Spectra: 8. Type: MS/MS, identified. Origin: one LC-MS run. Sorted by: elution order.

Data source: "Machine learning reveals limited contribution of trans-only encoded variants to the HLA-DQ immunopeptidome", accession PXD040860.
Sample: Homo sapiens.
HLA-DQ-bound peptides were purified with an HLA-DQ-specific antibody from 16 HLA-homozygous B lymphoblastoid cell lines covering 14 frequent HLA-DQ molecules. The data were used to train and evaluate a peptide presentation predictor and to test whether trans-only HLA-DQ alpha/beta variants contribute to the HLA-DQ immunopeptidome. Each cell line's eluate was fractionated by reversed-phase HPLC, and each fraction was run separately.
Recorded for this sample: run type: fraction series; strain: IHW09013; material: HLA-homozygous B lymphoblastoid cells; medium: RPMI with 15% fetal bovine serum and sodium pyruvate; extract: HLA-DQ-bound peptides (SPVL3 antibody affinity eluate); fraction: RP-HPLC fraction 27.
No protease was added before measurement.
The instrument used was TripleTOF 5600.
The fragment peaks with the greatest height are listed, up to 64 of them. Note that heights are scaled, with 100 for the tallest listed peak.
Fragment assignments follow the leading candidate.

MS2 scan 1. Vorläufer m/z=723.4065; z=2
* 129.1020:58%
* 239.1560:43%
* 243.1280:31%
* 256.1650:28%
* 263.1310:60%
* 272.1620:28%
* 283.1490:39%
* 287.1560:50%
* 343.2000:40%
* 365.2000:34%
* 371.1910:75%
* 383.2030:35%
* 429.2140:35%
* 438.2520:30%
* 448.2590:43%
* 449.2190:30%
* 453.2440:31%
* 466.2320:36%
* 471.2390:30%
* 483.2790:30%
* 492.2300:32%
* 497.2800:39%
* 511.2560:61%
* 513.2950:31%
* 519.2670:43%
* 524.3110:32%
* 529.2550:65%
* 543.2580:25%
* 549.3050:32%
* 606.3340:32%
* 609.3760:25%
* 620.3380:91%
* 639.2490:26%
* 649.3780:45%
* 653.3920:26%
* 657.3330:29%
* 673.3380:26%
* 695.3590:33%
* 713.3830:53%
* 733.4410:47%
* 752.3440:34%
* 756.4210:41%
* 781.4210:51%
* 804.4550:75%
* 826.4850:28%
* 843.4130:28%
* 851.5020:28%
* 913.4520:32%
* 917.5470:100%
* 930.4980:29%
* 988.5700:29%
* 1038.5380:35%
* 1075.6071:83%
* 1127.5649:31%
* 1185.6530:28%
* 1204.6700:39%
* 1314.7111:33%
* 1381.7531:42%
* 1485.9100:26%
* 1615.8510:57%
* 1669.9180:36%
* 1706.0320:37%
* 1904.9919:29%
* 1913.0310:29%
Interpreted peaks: 448.26: y4; 549.31: y5 +T; 620.34: y6 +A; 733.44: y7 +I; 804.46: y8 +A; 917.55: y9 +I; 988.57: y10 +A; 1075.61: y11 +S; 1204.67: y12 +E; 371.19: b4; 529.26: b6 +SA; 713.38: b8 +IA; 826.49: b9 +I; 1314.71: b14; 511.26: b6-H2O; 695.36: b8-H2O; 343.20: a4; 256.17: internal AIA; 272.16: internal SAI
First choice: GALESAIAIATGKML [0.99]
Modified residues: none
Explained intensity: 38%
Cleavages seen: 10 of 14
Protein match: Pro-cathepsin H (CTSH, P09668)
Protein's organism: Homo sapiens
Residues whose order the peaks leave open: G1-L3, G12-M14

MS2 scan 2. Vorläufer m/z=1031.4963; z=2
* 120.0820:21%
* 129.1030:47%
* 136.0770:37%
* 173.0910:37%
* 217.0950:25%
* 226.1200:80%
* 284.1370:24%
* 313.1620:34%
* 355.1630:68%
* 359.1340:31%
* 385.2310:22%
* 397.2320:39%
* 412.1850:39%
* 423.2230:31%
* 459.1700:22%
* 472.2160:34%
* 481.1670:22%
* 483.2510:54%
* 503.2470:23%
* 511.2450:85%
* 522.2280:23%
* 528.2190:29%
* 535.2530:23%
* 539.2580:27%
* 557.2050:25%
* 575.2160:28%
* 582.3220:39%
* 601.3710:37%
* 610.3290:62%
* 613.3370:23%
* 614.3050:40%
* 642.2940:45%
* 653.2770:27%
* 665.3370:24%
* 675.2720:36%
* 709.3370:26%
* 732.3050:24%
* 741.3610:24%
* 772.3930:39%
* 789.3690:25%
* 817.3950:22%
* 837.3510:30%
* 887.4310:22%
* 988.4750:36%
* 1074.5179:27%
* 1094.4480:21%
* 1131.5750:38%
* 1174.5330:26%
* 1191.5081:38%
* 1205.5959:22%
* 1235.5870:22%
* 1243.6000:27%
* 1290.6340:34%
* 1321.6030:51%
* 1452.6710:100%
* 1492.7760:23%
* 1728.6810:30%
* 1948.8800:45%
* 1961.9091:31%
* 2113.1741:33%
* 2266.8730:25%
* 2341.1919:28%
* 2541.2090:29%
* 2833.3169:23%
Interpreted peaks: 173.09: y2 +PG; 772.39: y7; 887.43: y8 +D; 988.48: y9 +T; 1174.53: y10 +W; 1321.60: y11 +F; 1452.67: y12 +M; 511.25: b5; 610.33: b6 +V; 741.36: b7 +M; 1074.52: b9 +FW; 397.23: y4-NH3; 483.25: a5; 582.32: a6; 355.16: internal PQE; 359.13: internal DWG; 412.19: internal PQEG; 472.22: internal WGDL; 642.29: internal PQEGVM; 120.08: F immonium
First choice: VPQEGVMFWTDWGDLKPG [0.90]
Modified residues: none
Explained intensity: 40%
Cleavages seen: 8 of 17
Protein match: Sortilin-related receptor (SORL1, Q92673)
Protein's organism: Homo sapiens
Residues whose order the peaks leave open: V1-G5, W12-K16, P17-G18

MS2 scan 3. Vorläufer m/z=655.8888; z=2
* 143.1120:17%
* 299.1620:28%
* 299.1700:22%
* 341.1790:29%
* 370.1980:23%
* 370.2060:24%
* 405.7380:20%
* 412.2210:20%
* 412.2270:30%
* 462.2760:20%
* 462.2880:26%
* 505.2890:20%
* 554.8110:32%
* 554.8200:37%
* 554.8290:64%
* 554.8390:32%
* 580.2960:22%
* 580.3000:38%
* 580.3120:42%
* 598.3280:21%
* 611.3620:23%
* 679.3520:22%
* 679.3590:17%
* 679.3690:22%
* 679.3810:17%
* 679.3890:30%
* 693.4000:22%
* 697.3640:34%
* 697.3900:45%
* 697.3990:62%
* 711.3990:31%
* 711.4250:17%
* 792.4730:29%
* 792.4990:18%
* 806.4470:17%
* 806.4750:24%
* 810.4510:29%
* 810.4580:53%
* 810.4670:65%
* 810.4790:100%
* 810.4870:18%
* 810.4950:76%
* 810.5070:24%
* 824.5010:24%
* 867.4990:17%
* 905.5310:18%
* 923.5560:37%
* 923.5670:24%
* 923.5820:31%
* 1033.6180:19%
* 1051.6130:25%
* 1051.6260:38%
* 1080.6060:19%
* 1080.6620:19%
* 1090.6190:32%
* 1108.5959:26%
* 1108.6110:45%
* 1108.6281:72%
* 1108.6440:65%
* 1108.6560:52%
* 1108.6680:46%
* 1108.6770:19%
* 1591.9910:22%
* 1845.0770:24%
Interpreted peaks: 341.18: b4; 598.33: b7 +VAS; 697.39: b8 +V; 810.47: b9 +L; 923.56: b10 +L; 1051.61: b11 +Q; 1108.64: b12 +G; 370.21: y4-H2O; 580.31: b7-H2O; 679.38: b8-H2O; 792.47: b9-H2O; 905.53: b10-H2O; 1033.62: b11-H2O; 1090.62: b12-H2O; 299.17: internal LQG; 412.22: internal PGSVA
First choice: VPGSVASVLLQGLA [0.98]
Modified residues: none
Explained intensity: 25%
Cleavages seen: 7 of 13
Protein match: Zinc transporter ZIP3 (SLC39A3, Q9BRY0)
Protein's organism: Homo sapiens
Residues whose order the peaks leave open: V1-S4, V5-S7, L13-A14

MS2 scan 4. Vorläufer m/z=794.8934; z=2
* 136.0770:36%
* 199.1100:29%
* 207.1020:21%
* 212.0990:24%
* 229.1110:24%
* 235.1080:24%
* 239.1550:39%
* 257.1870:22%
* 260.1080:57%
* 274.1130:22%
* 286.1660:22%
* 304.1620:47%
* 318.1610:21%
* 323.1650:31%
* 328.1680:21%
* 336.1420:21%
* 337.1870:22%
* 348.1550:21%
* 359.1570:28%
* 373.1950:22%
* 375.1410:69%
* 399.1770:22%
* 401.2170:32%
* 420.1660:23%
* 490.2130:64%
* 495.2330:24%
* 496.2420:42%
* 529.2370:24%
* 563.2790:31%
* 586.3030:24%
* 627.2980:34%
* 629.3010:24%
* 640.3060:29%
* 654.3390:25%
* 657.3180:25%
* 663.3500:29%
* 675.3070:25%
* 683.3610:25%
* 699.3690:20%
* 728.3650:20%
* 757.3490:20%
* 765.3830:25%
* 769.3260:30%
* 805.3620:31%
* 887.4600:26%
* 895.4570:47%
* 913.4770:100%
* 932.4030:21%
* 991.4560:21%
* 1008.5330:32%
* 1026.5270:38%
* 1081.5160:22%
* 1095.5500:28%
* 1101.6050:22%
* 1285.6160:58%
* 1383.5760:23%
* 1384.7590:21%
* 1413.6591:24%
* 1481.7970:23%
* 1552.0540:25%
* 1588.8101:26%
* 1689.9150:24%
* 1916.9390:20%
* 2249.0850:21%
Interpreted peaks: 304.16: y2 +VW; 401.22: b3 +WTI; 586.30: b5 +QG; 657.32: b6 +A; 728.37: b7 +A; 913.48: b9 +NA; 1026.53: b10 +L; 1285.62: b13 +SGD; 640.31: b6-NH3; 895.46: b9-H2O; 1008.53: b10-H2O; 1095.55: b11-H2O; 359.16: internal SGDV
First choice: WTIQGAANALSGDVW [0.95]
Modified residues: none
Explained intensity: 27%
Cleavages seen: 7 of 14
Residues whose order the peaks leave open: W1-I3, Q4-G5, N8-A9, S11-D13, V14-W15

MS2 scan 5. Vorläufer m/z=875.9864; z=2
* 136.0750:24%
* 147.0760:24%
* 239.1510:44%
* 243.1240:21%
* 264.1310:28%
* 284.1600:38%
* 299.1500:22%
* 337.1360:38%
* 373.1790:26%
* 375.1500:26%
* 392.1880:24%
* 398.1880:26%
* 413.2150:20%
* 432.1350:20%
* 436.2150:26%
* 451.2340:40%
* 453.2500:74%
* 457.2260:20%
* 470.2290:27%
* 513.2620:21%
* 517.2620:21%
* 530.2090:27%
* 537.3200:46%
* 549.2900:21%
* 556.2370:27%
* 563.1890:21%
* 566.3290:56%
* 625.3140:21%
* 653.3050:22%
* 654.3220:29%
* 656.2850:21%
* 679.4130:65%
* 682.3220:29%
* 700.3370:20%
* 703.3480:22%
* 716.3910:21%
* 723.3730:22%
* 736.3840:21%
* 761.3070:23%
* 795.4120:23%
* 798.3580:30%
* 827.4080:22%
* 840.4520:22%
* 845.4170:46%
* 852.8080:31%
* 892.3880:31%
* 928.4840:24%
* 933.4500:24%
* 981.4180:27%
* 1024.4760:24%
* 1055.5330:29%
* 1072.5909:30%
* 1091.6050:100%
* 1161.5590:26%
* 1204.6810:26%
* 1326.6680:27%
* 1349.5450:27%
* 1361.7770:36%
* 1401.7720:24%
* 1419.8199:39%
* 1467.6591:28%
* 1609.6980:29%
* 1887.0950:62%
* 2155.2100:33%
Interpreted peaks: 147.08: y1 +Q; 566.33: b6; 679.41: b7 +I; 1091.61: b11; 1204.68: b12 +L; 1055.53: y10-NH3
First choice: IPGALNIPVSELESALQ [0.85]; or something else [0.15]
Modified residues: none
Explained intensity: 15%
Cleavages seen: 5 of 16
Protein match: Thiosulfate:glutathione sulfurtransferase (TSTD1, Q8NFU3)
Protein's organism: Homo sapiens
Residues whose order the peaks leave open: I1-N6, P8-E11, E13-L16

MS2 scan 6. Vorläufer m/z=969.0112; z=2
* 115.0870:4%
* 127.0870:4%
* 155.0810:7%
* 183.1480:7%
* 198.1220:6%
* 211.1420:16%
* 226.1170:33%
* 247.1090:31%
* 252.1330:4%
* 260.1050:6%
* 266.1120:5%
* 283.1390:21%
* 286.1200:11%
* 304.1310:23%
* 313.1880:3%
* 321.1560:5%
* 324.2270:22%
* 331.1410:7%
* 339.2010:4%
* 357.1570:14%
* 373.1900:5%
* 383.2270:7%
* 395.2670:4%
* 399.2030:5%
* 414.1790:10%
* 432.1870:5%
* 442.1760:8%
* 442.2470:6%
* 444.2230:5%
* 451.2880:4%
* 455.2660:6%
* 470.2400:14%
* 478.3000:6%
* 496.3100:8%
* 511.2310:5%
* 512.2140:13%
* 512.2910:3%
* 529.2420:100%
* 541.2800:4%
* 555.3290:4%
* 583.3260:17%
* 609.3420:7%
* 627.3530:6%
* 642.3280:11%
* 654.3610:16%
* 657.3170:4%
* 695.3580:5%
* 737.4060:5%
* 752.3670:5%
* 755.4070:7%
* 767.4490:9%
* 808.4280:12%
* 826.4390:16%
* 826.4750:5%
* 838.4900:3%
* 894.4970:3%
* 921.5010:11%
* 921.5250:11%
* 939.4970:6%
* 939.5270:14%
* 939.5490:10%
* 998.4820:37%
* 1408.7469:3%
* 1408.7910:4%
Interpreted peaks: 247.11: y2 +PM; 304.13: y3 +G; 432.19: y4 +Q; 529.24: y5 +P; 642.33: y6 +L; 998.48: y10; 383.23: b4; 496.31: b5 +L; 627.35: b6 +M; 755.41: b7 +Q; 826.44: b8 +A; 939.53: b9 +L; 1408.79: b14; 286.12: y3-H2O; 414.18: y4-H2O; 512.21: y5-NH3; 155.08: b2-H2O; 252.13: b3-H2O; 478.30: b5-H2O; 609.34: b6-H2O; 737.41: b7-H2O; 808.43: b8-H2O; 921.53: b9-H2O; 183.15: internal PL-CO; 198.12: internal PQ-CO; 211.14: internal PL; 226.12: internal PQ; 260.11: internal MQ; 283.14: internal PQG; 313.19: internal QAL; 324.23: internal PLL; 331.14: internal MQA; 339.20: internal LPQ; 357.16: internal PMGA; 373.19: internal LMQ; 399.20: internal LPMG; 444.22: internal LMQA; 455.27: internal PLLM; 470.24: internal PMGAL; 583.33: internal PLLMQ; 654.36: internal PLLMQA
First choice: ATPLLMQALPMGALPQGPM [0.99]
Modified residues: none
Explained intensity: 82%
Cleavages seen: 11 of 18
Protein match: HLA class II histocompatibility antigen gamma chain (CD74, P04233)
Protein's organism: Homo sapiens
Residues whose order the peaks leave open: A1-L4, P10-A13, P18-M19

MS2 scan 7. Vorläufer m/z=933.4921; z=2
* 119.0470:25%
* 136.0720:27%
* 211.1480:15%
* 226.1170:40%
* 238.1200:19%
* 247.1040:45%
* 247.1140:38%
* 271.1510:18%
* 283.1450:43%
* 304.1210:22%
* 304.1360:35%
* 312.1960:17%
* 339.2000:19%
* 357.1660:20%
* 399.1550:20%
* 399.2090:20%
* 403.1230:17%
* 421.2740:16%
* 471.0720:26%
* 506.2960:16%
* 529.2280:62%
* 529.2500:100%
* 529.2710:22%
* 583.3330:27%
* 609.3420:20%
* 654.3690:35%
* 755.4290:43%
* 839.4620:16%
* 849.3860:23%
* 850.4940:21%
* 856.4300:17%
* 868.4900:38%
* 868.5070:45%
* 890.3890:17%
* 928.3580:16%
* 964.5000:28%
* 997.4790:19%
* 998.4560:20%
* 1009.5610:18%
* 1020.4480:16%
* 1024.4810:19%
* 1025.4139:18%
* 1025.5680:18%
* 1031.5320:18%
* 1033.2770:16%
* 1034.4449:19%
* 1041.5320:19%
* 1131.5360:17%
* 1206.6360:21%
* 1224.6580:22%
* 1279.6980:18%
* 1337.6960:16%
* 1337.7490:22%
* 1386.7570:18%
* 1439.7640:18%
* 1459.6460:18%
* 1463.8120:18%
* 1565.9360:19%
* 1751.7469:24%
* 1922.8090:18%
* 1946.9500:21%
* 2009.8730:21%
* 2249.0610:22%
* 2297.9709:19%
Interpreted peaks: 247.11: y2 +PM; 304.14: y3 +G; 529.25: y5 +PQ; 312.20: b3 +TPL; 755.43: b7; 868.51: b8 +L; 1224.66: b12; 1337.75: b13 +L; 850.49: b8-H2O; 1206.64: b12-H2O; 283.15: internal PQG; 357.17: internal PMGA; 399.21: internal LPMG; 583.33: internal PLLMQ; 654.37: internal PLLMQA
First choice: TPLLMQALPMGALPQGPM [0.90]
Modified residues: none
Explained intensity: 32%
Cleavages seen: 7 of 17
Protein match: HLA class II histocompatibility antigen gamma chain (CD74, P04233)
Protein's organism: Homo sapiens
Residues whose order the peaks leave open: T1-L3, L4-A7, P9-A12, P14-Q15, P17-M18

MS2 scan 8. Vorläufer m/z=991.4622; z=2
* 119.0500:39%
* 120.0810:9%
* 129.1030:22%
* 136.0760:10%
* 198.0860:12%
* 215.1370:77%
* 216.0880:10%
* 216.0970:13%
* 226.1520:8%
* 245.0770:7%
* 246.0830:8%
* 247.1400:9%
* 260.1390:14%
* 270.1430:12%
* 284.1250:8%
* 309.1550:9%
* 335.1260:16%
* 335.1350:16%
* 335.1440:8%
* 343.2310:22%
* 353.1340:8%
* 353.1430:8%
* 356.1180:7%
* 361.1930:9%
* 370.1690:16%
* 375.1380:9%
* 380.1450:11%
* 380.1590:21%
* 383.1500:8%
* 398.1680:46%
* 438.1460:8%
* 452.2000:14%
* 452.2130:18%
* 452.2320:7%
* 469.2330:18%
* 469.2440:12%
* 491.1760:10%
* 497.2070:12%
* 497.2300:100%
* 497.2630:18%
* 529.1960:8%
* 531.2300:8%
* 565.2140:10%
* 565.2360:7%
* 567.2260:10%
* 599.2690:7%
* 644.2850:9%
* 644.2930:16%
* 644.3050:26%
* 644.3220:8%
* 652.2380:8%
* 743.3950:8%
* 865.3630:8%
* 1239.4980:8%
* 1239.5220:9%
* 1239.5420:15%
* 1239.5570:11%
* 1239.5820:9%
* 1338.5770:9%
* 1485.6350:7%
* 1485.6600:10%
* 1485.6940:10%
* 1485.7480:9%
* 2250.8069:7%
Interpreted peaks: 215.14: y2 +PV; 343.23: y3 +K; 1239.54: y10; 1338.58: y11 +V; 1485.66: y12 +F; 284.13: b3 +(pyro)-QAT; 398.17: b4 +N; 497.23: b5 +V; 644.31: b6 +F; 743.40: b7 +V; 380.16: b4-H2O; 370.17: a4; 469.24: a5; 375.14: internal NME; 120.08: F immonium
First choice: (pyro)-QATNVFVNMEEDFMKPV [0.90]
Modified residues: cyclisation to pyroglutamate on the N-terminus
Explained intensity: 42%
Cleavages seen: 7 of 16
Protein match: Retinoid-inducible serine carboxypeptidase (SCPEP1, Q9HB40)
Protein's organism: Homo sapiens
Residues whose order the peaks leave open: Q1-T3, N8-M14, P16-V17